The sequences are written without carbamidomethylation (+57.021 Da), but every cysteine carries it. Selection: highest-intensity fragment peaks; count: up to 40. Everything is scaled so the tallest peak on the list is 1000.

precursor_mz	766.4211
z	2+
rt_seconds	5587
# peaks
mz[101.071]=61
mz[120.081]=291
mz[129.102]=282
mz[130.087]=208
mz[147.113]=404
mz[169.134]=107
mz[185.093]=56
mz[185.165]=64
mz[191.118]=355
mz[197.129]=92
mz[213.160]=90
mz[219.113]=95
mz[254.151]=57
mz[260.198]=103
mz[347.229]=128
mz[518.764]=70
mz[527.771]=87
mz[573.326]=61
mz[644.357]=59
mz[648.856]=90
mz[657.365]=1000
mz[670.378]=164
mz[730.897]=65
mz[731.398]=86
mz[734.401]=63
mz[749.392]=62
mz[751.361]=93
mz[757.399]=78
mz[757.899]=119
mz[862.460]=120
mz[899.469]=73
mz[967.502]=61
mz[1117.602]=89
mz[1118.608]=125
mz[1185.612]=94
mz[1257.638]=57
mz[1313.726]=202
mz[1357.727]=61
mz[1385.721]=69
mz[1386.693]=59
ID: AFPVYRQPPESLK
Match confidence: good
Alternative assignments: none close
PTMs: none
Calculated mass: 1530.8195 Da
Precursor mass error: +5.3 ppm
Intensity explained: 81%
Bond coverage: 9 of 12
Protein: NADH dehydrogenase [ubiquinone] iron-sulfur protein 3, mitochondrial (NDUFS3, O75489)
Protein positions: 241-253
Order not fixed by the main ion series: P3-V4, Y5-R6, P9-E10
Fragment matches:
imm Q	101.071
imm F	120.081
y1-H2O	129.102
y1-NH3	130.087
y1	147.113
int(PV-CO)	169.134
a2	191.118
int(PV)	197.129
b2	219.113
y2	260.198
y3	347.229
y5	573.326
int(PVYRQ)	644.357
y11-NH3++	648.856
y11++	657.365
y6	670.378
y12++	730.897
y12++ 13C	731.398
b6	734.401
precursor-NH3++	757.899
b7	862.460
y9	1117.602
b10	1185.612
y11	1313.726
a12	1357.727
b12	1385.721

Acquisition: Sample organism: Homo sapiens. Recorded for this sample: method: Q Exactive, LC-MS/MS. Fragmentation: HCD.